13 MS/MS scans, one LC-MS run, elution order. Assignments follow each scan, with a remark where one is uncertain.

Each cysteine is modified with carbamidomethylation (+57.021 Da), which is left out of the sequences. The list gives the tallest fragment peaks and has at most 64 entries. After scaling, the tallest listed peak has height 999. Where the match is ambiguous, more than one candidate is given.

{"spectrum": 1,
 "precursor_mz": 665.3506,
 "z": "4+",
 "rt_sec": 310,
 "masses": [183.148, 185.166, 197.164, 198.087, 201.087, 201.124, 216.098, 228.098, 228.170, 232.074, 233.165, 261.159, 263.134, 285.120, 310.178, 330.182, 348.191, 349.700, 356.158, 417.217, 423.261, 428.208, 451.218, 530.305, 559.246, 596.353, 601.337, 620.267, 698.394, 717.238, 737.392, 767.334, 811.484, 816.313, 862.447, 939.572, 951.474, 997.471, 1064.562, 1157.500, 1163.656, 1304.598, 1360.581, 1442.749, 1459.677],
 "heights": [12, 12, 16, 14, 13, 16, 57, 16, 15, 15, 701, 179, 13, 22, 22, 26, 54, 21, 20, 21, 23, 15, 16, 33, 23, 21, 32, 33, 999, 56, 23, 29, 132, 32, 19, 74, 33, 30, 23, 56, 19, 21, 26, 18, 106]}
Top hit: FLSASQSIQHGMEFGVKIPAINQR [good]
Calculated mass: 2657.3748 Da
Precursor mass error: -0.6 ppm
Share of listed intensity explained: 75%
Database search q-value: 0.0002
Explained peaks: 198.087 = int. SQ-H2O, 201.124 = int. LS, 216.098 = int. SQ, 228.170 = int. VK, 233.165 = a2, 261.159 = b2, 330.182 = b3-H2O, 348.191 = b3, 349.700 = y6^2, 417.217 = y3, 530.305 = y4, 601.337 = y5, 698.394 = y6, 811.484 = y7, 939.572 = y8

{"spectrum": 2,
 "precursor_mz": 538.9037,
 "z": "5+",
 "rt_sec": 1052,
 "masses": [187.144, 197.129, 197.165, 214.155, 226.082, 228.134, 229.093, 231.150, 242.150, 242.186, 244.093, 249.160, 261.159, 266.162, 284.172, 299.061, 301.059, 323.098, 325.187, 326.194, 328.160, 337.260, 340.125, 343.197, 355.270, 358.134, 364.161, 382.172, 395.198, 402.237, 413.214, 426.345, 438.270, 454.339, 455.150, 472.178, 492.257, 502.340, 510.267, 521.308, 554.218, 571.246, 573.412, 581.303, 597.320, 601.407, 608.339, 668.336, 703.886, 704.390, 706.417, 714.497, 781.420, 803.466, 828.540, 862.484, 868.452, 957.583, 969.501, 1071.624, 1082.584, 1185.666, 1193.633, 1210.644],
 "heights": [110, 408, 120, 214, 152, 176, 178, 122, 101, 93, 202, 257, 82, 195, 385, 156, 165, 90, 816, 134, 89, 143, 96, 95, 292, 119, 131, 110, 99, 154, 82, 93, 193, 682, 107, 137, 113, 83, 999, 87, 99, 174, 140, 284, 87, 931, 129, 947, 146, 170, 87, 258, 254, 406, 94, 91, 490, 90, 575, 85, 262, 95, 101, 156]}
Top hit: KLIVFLNENNVPVQLTSISAPEHK [firm]
Calculated mass: 2689.4803 Da
Precursor mass error: +0.7 ppm
Share of listed intensity explained: 81%
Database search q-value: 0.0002
Explained peaks: 197.129 = int. VP, 214.155 = int. QL-CO, 226.082 = int. NE-H2O, 228.134 = int. LN, 229.093 = int. NN, 242.150 = int. QL, 242.186 = b2, 244.093 = int. NE, 261.159 = int. FL, 266.162 = y2-H2O, 284.172 = y2, 325.187 = int. PVQ, 326.194 = int. PVQ 13C, 328.160 = int. NNV, 337.260 = b3-H2O, 340.125 = int. NEN-H2O, 343.197 = int. QLT, 355.270 = b3, 358.134 = int. NEN, 364.161 = int. PEH, 395.198 = y3-H2O, 413.214 = y3, 426.345 = a4, 438.270 = int. PVQL, 454.339 = b4, 472.178 = int. NENN, 492.257 = y4-H2O, 510.267 = y4, 573.412 = a5, 581.303 = y5, 601.407 = b5, 668.336 = y6, 703.886 = y13^2, 704.390 = y13^2 13C, 714.497 = b6, 781.420 = y7, 828.540 = b7, 868.452 = y8, 957.583 = b8, 969.501 = y9, 1071.624 = b9, 1082.584 = y10, 1185.666 = b10, 1210.644 = y11

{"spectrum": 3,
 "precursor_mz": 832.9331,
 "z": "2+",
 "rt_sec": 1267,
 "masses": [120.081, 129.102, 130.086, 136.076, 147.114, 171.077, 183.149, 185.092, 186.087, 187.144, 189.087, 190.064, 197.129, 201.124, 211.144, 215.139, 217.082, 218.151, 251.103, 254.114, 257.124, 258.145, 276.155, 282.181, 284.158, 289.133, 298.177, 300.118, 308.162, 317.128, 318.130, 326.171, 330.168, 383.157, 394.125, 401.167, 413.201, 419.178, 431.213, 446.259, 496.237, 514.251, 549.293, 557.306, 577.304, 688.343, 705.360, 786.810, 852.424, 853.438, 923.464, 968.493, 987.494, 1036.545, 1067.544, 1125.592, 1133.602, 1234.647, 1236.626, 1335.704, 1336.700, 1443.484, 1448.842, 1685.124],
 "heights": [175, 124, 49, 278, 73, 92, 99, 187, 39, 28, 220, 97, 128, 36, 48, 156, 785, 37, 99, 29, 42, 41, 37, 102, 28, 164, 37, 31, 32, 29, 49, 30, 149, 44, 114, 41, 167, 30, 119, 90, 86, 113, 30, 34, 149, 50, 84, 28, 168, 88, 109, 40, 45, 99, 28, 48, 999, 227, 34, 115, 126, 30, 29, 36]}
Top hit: SEITTPLAFQMGLEK [firm]
Calculated mass: 1663.8491 Da
Precursor mass error: +1.5 ppm
Share of listed intensity explained: 72%
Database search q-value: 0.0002
Explained peaks: 120.081 = F immonium, 129.102 = y1-H2O, 130.086 = y1-NH3, 147.114 = y1, 183.149 = int. PL-CO, 187.144 = int. IT-CO, 189.087 = a2, 197.129 = int. IT-H2O, 211.144 = int. PL, 215.139 = int. IT, 217.082 = b2, 258.145 = y2-H2O, 276.155 = y2, 282.181 = int. PLA, 317.128 = int. QMG, 330.168 = b3, 413.201 = b4-H2O, 431.213 = b4, 446.259 = y4, 514.251 = b5-H2O, 557.306 = int. PLAFQ, 577.304 = y5, 688.343 = y6-NH3, 705.360 = y6, 852.424 = y7, 853.438 = y7 13C, 923.464 = y8, 1036.545 = y9, 1133.602 = y10, 1234.647 = y11, 1335.704 = y12, 1336.700 = y12 13C

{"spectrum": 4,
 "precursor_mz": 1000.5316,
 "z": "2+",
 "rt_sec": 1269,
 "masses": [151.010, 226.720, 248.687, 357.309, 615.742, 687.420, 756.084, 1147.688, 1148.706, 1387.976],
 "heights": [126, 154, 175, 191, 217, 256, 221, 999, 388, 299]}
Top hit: NNTTSYTAPILHTLGLQR [tentative]
Explained peaks: 687.420 = y6, 1147.688 = y10, 1148.706 = y10 13C

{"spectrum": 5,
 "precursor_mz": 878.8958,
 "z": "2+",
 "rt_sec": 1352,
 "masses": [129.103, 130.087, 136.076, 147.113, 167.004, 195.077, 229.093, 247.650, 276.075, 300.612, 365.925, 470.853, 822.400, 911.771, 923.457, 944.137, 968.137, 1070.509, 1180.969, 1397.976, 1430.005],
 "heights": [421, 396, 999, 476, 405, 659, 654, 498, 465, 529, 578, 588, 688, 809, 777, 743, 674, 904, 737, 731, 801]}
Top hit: NPSDCLFENDASLFK [tentative]
Explained peaks: 129.103 = y1-H2O, 130.087 = y1-NH3, 147.113 = y1, 195.077 = b2-NH3, 923.457 = y8, 1070.509 = y9

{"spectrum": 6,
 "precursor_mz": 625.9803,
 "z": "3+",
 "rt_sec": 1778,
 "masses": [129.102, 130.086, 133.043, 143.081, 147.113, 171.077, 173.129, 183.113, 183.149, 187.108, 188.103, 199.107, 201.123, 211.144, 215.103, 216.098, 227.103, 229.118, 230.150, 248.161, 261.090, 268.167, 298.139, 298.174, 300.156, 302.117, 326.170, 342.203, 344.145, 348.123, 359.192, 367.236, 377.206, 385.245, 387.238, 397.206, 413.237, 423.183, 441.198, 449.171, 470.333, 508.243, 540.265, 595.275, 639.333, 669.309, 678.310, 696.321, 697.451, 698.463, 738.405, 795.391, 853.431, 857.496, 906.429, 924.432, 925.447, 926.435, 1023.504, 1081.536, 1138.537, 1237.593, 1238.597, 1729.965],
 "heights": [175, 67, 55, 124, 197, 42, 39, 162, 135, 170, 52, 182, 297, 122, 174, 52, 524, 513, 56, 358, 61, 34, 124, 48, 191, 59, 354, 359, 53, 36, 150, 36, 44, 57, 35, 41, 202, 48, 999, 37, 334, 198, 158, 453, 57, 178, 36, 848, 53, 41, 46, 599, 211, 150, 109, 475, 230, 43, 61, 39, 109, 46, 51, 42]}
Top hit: LDLAPEVDVEVTSMETK [firm]
Calculated mass: 1874.9183 Da
Precursor mass error: +0.4 ppm
Share of listed intensity explained: 85%
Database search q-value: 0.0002
Explained peaks: 129.102 = y1-H2O, 130.086 = y1-NH3, 147.113 = y1, 187.108 = int. VD-CO, 199.107 = int. PE-CO, 201.123 = a2, 215.103 = int. VD, 227.103 = int. PE, 229.118 = b2, 230.150 = y2-H2O, 248.161 = y2, 261.090 = int. ME, 298.139 = y5^2, 300.156 = int. DLA, 326.170 = int. PEV, 342.203 = b3, 344.145 = int. EVD, 348.123 = int. SME, 359.192 = y3-H2O, 377.206 = y3, 385.245 = a4, 397.206 = int. DLAP, 413.237 = b4, 441.198 = int. PEVD, 449.171 = int. TSME, 508.243 = y4, 540.265 = int. PEVDV, 595.275 = y5, 639.333 = b6, 669.309 = int. PEVDVE, 678.310 = y6-H2O, 696.321 = y6, 738.405 = b7, 795.391 = y7, 853.431 = b8, 906.429 = y8-H2O, 924.432 = y8, 925.447 = y8 13C, 926.435 = y8 13C2, 1023.504 = y9, 1081.536 = b10, 1138.537 = y10, 1237.593 = y11, 1238.597 = y11 13C

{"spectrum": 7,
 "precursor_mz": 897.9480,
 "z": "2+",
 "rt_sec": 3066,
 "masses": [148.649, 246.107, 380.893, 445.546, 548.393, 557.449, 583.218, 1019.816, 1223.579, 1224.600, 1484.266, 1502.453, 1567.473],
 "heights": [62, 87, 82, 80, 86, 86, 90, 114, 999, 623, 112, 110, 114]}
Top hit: SGTLNVPYIVGMGEAMR [tentative]
Explained peaks: 246.107 = b3, 1223.579 = y11, 1224.600 = y11 13C

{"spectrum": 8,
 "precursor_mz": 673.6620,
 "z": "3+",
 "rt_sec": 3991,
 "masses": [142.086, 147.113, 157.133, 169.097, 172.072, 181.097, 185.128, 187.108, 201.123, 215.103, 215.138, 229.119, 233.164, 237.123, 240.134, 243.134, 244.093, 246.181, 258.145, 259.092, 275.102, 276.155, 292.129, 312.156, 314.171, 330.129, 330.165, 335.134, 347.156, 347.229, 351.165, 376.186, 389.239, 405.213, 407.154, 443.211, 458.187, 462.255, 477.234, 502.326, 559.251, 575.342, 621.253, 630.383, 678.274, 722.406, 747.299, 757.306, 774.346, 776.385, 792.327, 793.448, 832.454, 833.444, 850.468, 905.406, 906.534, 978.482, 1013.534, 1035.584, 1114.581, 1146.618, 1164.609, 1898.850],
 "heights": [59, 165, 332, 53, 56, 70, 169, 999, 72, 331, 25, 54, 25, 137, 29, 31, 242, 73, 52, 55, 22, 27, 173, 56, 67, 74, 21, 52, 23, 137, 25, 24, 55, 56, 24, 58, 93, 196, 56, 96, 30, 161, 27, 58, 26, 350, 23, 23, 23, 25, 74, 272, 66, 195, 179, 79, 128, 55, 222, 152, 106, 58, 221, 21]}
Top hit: DVDQYGNLTYQFIDTVK [firm]
Calculated mass: 2017.9633 Da
Precursor mass error: +0.4 ppm
Share of listed intensity explained: 64%
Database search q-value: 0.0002
Explained peaks: 147.113 = y1, 172.072 = int. GN, 187.108 = a2, 201.123 = int. TV, 215.103 = b2, 215.138 = int. LT, 229.119 = int. ID, 244.093 = int. DQ, 246.181 = y2, 292.129 = int. QY, 312.156 = int. IDT-H2O, 330.129 = b3, 330.165 = int. IDT, 335.134 = int. YGN, 347.229 = y3, 376.186 = int. FID, 407.154 = int. DQY, 458.187 = b4, 462.255 = y4, 477.234 = int. FIDT, 575.342 = y5, 621.253 = b5, 678.274 = b6, 722.406 = y6, 792.327 = b7, 832.454 = y7-H2O, 833.444 = y7-NH3, 850.468 = y7, 905.406 = b8, 1013.534 = y8, 1114.581 = y9

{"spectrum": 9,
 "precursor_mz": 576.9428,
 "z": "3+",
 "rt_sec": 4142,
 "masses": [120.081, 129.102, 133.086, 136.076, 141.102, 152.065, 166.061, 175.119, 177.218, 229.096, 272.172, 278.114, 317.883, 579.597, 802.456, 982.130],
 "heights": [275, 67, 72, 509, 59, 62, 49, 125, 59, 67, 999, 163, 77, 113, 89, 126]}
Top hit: YNIMGMFEDLKDPR [tentative]
Explained peaks: 120.081 = F immonium, 136.076 = Y immonium, 175.119 = y1, 272.172 = y2, 278.114 = b2

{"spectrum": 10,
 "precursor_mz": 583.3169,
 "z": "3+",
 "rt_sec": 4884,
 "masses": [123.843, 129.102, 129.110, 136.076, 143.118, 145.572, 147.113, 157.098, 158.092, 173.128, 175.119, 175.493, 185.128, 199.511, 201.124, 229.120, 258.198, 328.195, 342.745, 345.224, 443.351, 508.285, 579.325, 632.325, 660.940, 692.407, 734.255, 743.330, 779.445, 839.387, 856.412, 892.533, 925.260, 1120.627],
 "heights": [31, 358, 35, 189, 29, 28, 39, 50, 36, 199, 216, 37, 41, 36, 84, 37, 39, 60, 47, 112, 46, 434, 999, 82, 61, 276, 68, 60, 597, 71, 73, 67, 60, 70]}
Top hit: GVGNNSVDILSIAYGLR [firm]
Calculated mass: 1746.9264 Da
Precursor mass error: +1.4 ppm
Share of listed intensity explained: 87%
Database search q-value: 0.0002
Explained peaks: 129.102 = a2, 129.110 = R immonium, 136.076 = Y immonium, 157.098 = b2, 158.092 = y1-NH3, 173.128 = int. LS-CO, 175.119 = y1, 185.128 = int. IA, 201.124 = int. LS, 229.120 = int. DI, 328.195 = y3-NH3, 345.224 = y3, 508.285 = y4, 579.325 = y5, 692.407 = y6, 743.330 = b8, 779.445 = y7, 839.387 = b9-NH3, 856.412 = b9, 892.533 = y8, 1120.627 = y10

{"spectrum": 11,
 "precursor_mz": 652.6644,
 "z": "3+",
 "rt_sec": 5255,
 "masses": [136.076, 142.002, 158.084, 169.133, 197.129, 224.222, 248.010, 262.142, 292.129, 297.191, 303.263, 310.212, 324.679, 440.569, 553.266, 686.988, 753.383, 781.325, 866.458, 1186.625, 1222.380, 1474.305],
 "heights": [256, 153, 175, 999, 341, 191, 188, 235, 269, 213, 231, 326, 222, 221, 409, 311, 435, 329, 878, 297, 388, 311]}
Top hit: DM[Oxidation]GSFNIPVIITVYQDK [good]
Calculated mass: 1954.9710 Da
Precursor mass error: +0.2 ppm
Share of listed intensity explained: 43%
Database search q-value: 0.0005
Explained peaks: 136.076 = Y immonium, 262.142 = y2, 292.129 = int. GSF, 310.212 = int. IPV, 553.266 = y4, 753.383 = y6, 781.325 = b7, 866.458 = y7

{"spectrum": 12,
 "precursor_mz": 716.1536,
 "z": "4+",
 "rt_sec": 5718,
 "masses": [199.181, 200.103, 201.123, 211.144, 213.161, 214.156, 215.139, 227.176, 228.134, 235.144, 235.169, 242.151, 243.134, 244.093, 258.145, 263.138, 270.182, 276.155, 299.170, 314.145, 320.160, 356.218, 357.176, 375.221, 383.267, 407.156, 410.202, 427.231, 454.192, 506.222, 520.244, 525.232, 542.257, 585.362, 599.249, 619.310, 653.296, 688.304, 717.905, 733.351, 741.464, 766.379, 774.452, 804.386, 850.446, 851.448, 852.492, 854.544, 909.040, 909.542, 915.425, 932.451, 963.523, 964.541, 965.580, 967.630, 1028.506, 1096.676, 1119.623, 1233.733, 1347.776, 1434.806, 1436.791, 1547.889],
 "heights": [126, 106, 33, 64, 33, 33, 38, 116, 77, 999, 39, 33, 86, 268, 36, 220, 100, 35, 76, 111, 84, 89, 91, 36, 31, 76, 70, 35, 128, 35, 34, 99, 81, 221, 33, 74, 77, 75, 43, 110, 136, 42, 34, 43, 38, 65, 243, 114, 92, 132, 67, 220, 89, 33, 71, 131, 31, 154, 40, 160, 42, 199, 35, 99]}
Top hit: VYGGELNAQILGVISNHEILRPLVEK [firm]
Calculated mass: 2860.5811 Da
Precursor mass error: +1.5 ppm
Share of listed intensity explained: 85%
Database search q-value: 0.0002
Explained peaks: 199.181 = int. IL-CO, 200.103 = int. AQ, 201.123 = int. IS, 211.144 = int. PL, 213.161 = int. VI, 214.156 = int. QI-CO, 215.139 = int. EL-CO, 227.176 = int. IL, 228.134 = int. LN, 235.144 = a2, 242.151 = int. QI, 243.134 = int. EL, 244.093 = int. GGE, 258.145 = y2-H2O, 263.138 = b2, 270.182 = int. LGV, 276.155 = y2, 299.170 = int. LNA, 314.145 = int. NAQ, 320.160 = b3, 356.218 = int. EIL, 357.176 = int. ELN, 375.221 = y3, 383.267 = int. ILGV, 407.156 = int. YGGE, 427.231 = int. LNAQ, 506.222 = b5, 585.362 = y5, 619.310 = b6, 717.905 = y12^2, 733.351 = b7, 741.464 = y6, 774.452 = y13^2, 804.386 = b8, 852.492 = y15^2, 854.544 = y7, 909.040 = y16^2, 909.542 = y16^2 13C, 915.425 = b9-NH3, 932.451 = b9, 965.580 = y17^2, 967.630 = y8, 1028.506 = b10-NH3, 1096.676 = y9, 1233.733 = y10, 1347.776 = y11, 1434.806 = y12, 1547.889 = y13

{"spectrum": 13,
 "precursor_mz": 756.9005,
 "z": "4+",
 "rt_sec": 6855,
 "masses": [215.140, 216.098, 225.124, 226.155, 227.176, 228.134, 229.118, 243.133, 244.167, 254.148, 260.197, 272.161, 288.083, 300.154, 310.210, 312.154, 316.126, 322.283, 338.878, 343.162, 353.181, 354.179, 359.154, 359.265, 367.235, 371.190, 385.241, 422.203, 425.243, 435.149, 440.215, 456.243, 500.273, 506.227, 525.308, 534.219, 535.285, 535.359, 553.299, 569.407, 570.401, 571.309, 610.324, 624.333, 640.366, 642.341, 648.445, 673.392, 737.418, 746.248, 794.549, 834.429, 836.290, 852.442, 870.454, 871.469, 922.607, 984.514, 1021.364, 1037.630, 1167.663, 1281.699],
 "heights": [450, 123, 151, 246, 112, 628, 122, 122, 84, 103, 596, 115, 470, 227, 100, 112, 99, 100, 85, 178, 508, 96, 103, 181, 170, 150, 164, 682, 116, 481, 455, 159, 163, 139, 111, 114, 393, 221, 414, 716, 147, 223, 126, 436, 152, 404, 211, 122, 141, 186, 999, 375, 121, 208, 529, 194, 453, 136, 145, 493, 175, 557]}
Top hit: ELQSLALDINIFGDDVDEDGAPKPIVIK [good]
Calculated mass: 3023.5703 Da
Precursor mass error: +0.9 ppm
Share of listed intensity explained: 77%
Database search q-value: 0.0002
Explained peaks: 215.140 = a2, 216.098 = int. QS, 225.124 = b2-H2O, 226.155 = int. PK, 228.134 = int. IN, 229.118 = int. LD, 243.133 = b2, 254.148 = int. SLA-H2O, 260.197 = y2, 272.161 = int. SLA, 288.083 = int. GDD, 300.154 = int. ALD, 310.210 = int. PIV, 343.162 = int. DIN, 353.181 = b3-H2O, 354.179 = b3-H2O 13C, 359.265 = y3, 371.190 = b3, 385.241 = int. SLAL, 435.149 = int. FGDD, 440.215 = b4-H2O, 456.243 = int. LDIN, 535.359 = int. PKPIV, 553.299 = b5-H2O, 569.407 = y5, 570.401 = y5 13C, 571.309 = b5, 624.333 = b6-H2O, 642.341 = b6, 648.445 = int. PKPIVI, 737.418 = b7-H2O, 794.549 = y7, 834.429 = y16^2, 852.442 = b8-H2O, 870.454 = b8, 871.469 = b8 13C, 922.607 = y9, 1037.630 = y10, 1281.699 = y12

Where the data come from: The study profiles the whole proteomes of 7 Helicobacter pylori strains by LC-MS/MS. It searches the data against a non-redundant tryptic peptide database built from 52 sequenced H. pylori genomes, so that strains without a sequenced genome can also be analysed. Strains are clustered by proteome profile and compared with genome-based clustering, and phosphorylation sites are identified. Recorded for this sample: organism: Helicobacter pylori. Peptides were produced with trypsin as the protease.